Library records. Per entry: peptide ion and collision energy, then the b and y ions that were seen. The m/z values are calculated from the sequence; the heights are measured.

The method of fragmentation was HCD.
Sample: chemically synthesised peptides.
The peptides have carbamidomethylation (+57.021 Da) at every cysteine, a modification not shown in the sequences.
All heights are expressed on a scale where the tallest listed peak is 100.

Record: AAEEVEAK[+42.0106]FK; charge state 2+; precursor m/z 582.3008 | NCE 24
143.0815 48 b2
147.1128 9 y1
272.1241 27 b3
294.1812 20 y2
332.6869 1 y5(2+)
382.2211 9 y6(2+)
401.1667 33 b4
446.7424 1 y7(2+)
464.2867 23 y3
500.2351 20 b5
511.2637 23 y8(2+)
535.3239 44 y4
546.7822 10 y9(2+)
629.2777 7 b6
664.3665 100 y5
700.3148 4 b7
763.4349 71 y6
870.4203 5 b8
892.4775 59 y7
1017.4888 3 b9
1021.5201 34 y8
1092.5571 2 y9

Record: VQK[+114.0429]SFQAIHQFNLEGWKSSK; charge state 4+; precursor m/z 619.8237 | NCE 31
147.1128 25 y1
228.1343 37 b2
234.1448 6 y2
321.1768 22 y3
346.6899 27 y6(2+)
411.2112 9 y7(2+)
449.2718 22 y4
470.2722 19 b3
487.5809 12 y12(3+)
598.3090 11 y10(2+)
635.3511 15 y5
641.3386 12 b10(2+)
662.3383 11 y11(2+)
669.6743 15 y17(3+)
692.3726 100 y6
714.8727 17 b11(2+)
730.8677 26 y12(2+)
750.3869 42 y18(3+)
771.8942 29 b12(2+)
787.4097 23 y13(2+)
821.4152 41 y7
822.9283 30 y14(2+)
828.4363 17 b13(2+)
832.4312 11 b6
886.9576 12 y15(2+)
960.4918 16 y16(2+)
1004.0078 15 y17(2+)
1048.5422 10 y9

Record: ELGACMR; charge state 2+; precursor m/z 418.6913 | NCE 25
175.1190 10 y1
243.1339 5 b2
269.1172 6 y4(2+)
297.6280 16 y5(2+)
306.1594 18 y2
354.1700 6 y6(2+)
466.1901 57 y3
537.2272 12 y4
594.2487 100 y5
707.3327 3 y6

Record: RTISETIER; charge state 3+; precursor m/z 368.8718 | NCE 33
175.1190 100 y1
258.1561 39 b2
304.1616 80 y2
371.2401 51 b3
417.2456 57 y3
458.2722 34 b4
518.2933 65 y4
587.3148 41 b5
647.3359 9 y5
688.3624 6 b6
734.3679 7 y6

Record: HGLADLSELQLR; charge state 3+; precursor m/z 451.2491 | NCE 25
175.1190 14 y1
195.0876 5 b2
208.6344 2 y3(2+)
265.1765 12 y4(2+)
288.2030 22 y2
304.1635 3 b6(2+)
308.1717 5 b3
347.6796 9 b7(2+)
373.2138 6 y6(2+)
379.2088 12 b4
412.2009 1 b8(2+)
416.2616 62 y3
429.7558 3 y7(2+)
494.2358 100 b5
529.3456 95 y4
579.3299 12 y10(2+)
589.3142 7 b11(2+)
607.3198 72 b6
658.3882 63 y5
694.3519 16 b7
745.4203 50 y6
823.3945 31 b8
936.4785 1 b9

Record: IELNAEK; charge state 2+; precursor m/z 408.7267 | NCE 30
147.1128 8 y1
243.1339 38 b2
276.1554 10 y2
347.1925 22 y3
461.2354 23 y4
574.3195 100 y5
703.3621 99 y6

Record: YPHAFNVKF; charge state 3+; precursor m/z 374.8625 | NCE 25
166.0863 19 y1
294.1812 24 y2
393.2496 7 y3
398.1823 13 b3
431.7321 24 y7(2+)
469.2194 10 b4
479.2507 3 b8(2+)
480.2585 100 y8(2+)
507.2926 13 y4
616.2878 4 b5
654.3610 6 y5
725.3981 19 y6
730.3307 7 b6
829.3992 3 b7
862.4570 6 y7

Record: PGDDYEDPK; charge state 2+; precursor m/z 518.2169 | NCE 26
147.1128 3 y1
155.0815 3 b2
244.1656 100 y2
270.1085 4 b3
359.1925 1 y3
385.1354 11 b4
548.1987 4 b5
651.2985 4 y5
677.2413 3 b6
766.3254 2 y6
792.2682 81 b7
881.3523 5 y7
938.3738 14 y8

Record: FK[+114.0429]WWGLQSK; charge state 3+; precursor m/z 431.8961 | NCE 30
147.1128 9 y1
234.1448 27 y2
238.1474 4 y4(2+)
266.6581 2 y5(2+)
362.2034 22 y3
381.6897 2 b4(2+)
390.2136 13 b2
475.2875 19 y4
532.3090 100 y5
573.8063 3 y8(2+)
576.2929 16 b3
718.3882 26 y6
762.3722 2 b4
819.3937 5 b5
904.4676 12 y7

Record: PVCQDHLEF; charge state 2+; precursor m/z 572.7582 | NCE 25
166.0863 5 y1
197.1284 22 b2
295.1288 5 y2
357.1591 5 b3
369.1554 16 b6(2+)
425.6974 21 b7(2+)
474.6976 4 y7(2+)
485.2177 2 b4
490.2187 100 b8(2+)
524.2318 2 y8(2+)
545.2719 5 y4
600.2446 4 b5
660.2988 2 y5
737.3035 17 b6
788.3574 4 y6
850.3876 19 b7
948.3880 50 y7
979.4302 5 b8
1047.4564 15 y8

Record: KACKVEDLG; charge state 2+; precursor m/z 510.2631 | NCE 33
189.1234 32 y2
200.1394 9 b2
304.1503 4 y3
358.6916 18 b6(2+)
360.1700 23 b3
416.2051 100 b7(2+)
433.1929 3 y4
472.7471 56 b8(2+)
488.2650 15 b4
532.2613 1 y5
587.3334 14 b5
660.3563 7 y6
716.3760 29 b6
820.3869 17 y7
831.4029 37 b7
891.4241 25 y8

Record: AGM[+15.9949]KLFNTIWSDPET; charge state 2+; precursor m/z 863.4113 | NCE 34
120.0655 2 y1
249.1081 8 y2
276.1013 10 b3
346.1609 100 y3
404.1962 8 b4
440.2233 2 b8(2+)
461.1878 11 y4
517.2803 15 b5
589.8050 1 b10(2+)
664.3487 9 b6
734.2991 3 y6
778.3916 5 b7
879.4393 6 b8
992.5234 7 b9
1178.6027 2 b10
1380.6616 3 b12